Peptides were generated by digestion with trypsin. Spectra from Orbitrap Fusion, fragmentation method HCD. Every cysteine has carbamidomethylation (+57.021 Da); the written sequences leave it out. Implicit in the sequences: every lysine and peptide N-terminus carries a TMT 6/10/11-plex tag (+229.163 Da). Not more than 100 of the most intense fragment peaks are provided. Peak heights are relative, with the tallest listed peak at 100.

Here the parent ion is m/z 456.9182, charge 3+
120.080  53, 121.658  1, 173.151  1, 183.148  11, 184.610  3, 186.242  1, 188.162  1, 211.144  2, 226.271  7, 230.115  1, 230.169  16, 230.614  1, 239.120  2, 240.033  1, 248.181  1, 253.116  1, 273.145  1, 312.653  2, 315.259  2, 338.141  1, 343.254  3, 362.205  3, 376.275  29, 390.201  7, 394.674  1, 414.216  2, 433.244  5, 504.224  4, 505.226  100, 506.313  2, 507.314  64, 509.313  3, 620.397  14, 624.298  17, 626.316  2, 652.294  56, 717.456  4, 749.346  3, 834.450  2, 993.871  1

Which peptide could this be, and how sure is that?
  CDFPIMK: 99%

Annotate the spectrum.
b2 505.226
y2 507.314
b3 652.294
Imm-F 120.080
y1 376.275
a3 624.298
intact tag 230.169
y3 620.397
internal-PI-CO 183.148
b1 390.201
y4 717.456
b4 749.346
a1 362.205
internal-PI 211.144

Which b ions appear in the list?
b1, b2, b3 and b4.

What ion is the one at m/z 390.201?
m/z 390.201 is due to b1, that is, the first residue (C), charge 1+.

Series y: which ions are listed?
y1, y2, y3 and y4.